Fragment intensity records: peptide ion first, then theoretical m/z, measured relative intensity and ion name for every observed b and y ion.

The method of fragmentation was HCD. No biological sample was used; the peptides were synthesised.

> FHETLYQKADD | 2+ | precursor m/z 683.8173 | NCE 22
134.045	1	y1
249.072	4	y2
285.135	84	b2
320.109	7	y3
414.177	37	b3
448.204	19	y4
515.225	11	b4
524.267	6	b8^2+
559.785	52	b9^2+
576.262	13	y5
610.283	50	y10^2+
617.299	100	b10^2+
628.309	25	b5
739.326	38	y6
791.372	16	b6
852.410	13	y7
919.431	22	b7
953.457	39	y8
1047.526	10	b8
1082.500	77	y9
1118.563	4	b9

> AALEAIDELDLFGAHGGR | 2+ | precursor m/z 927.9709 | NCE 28
143.081	4	b2
175.119	2	y1
256.166	19	b3
289.162	24	y3
385.208	28	b4
426.221	24	y4
456.245	50	b5
497.258	9	y5
554.279	40	y6
569.329	16	b6
586.296	2	y11^2+
643.810	6	y12^2+
684.356	12	b7
700.352	13	y13^2+
701.348	38	y7
735.870	23	y14^2+
800.392	21	y15^2+
813.399	16	b8
814.432	39	y8
856.934	24	y16^2+
892.452	5	y17^2+
926.483	8	b9
929.459	50	y9
1041.510	15	b10
1042.543	39	y10
1154.594	7	b11
1171.585	34	y11
1286.612	100	y12
1301.662	2	b12
1399.696	45	y13
1470.734	32	y14
1566.780	6	b15
1599.776	10	y15
1680.823	1	b17

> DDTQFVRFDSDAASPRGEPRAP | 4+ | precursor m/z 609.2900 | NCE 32
116.071	6	y1
187.108	6	y2
231.061	21	b2
332.109	5	b3
440.262	19	y4
483.759	2	y9^2+
519.278	6	y10^2+
554.797	34	y11^2+
576.952	23	y16^3+
609.975	42	y17^3+
612.310	8	y12^2+
626.326	4	y6
655.826	19	y13^2+
658.998	100	y18^3+
701.684	53	y19^3+
713.339	6	y14^2+
735.366	51	y20^3+
773.709	9	y21^3+
786.874	8	y15^2+

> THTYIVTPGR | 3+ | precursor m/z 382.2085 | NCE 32
165.100	17	y3^2+
175.119	41	y1
215.624	4	y4^2+
232.140	16	y2
239.114	37	b2
329.193	100	y3
340.162	23	b3
430.241	42	y4
503.225	19	b4
529.309	15	y5
616.309	31	b5
715.377	8	b6

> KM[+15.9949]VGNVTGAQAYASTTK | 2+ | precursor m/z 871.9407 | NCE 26
147.113	4	y1
248.160	13	y2
276.138	28	b2
349.208	13	y3
375.206	13	b3
432.228	5	b4
436.240	21	y4
507.277	21	y5
537.274	9	b11^2+
546.270	8	b5
618.806	6	b12^2+
645.339	23	b6
654.324	4	b13^2+
670.341	12	y6
697.840	5	b14^2+
741.378	17	y7
746.387	10	b7
798.888	5	b16^2+
807.893	28	y16^2+
869.436	17	y8
874.445	6	b9
940.473	8	y9
997.495	46	y10
1002.504	8	b10
1073.541	12	b11
1098.543	100	y11
1197.611	27	y12
1236.604	10	b12
1307.641	16	b13
1311.654	13	y13
1368.675	42	y14
1394.673	5	b14
1467.744	50	y15
1495.721	6	b15
1596.769	4	b16
1614.779	13	y16

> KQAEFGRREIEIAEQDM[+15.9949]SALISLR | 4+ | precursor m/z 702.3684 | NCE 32
175.119	33	y1
257.161	2	b2
288.203	9	y2
301.205	3	y5^2+
375.235	61	y3
453.758	2	y8^2+
488.319	91	y4
510.279	3	b13^3+
551.791	4	b9^2+
553.293	10	b14^3+
595.980	8	b15^3+
601.403	100	y5
634.322	48	b16^3+
672.440	46	y6
672.855	14	b11^2+
683.334	16	b17^3+
712.344	4	b18^3+
729.397	10	b12^2+
759.472	52	y7
764.915	18	b13^2+
829.436	52	b14^2+
893.457	25	y23^3+
893.466	25	b15^2+
906.508	5	y8
950.979	62	b16^2+
1021.535	4	y9
1024.497	5	b17^2+
1103.531	6	b19^2+

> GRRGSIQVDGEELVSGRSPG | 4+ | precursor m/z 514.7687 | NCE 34
173.092	14	y2
260.124	3	y3
280.643	3	y6^2+
314.188	1	b6^2+
330.177	2	y7^2+
378.217	3	b7^2+
427.751	2	b8^2+
451.241	5	y9^2+
473.247	15	y5
485.265	35	b9^2+
513.776	8	b10^2+
514.284	62	b5
560.279	69	y6
578.297	30	b11^2+
642.818	100	b12^2+
659.347	21	y7
699.360	31	b13^2+
748.894	2	b14^2+
772.431	3	y8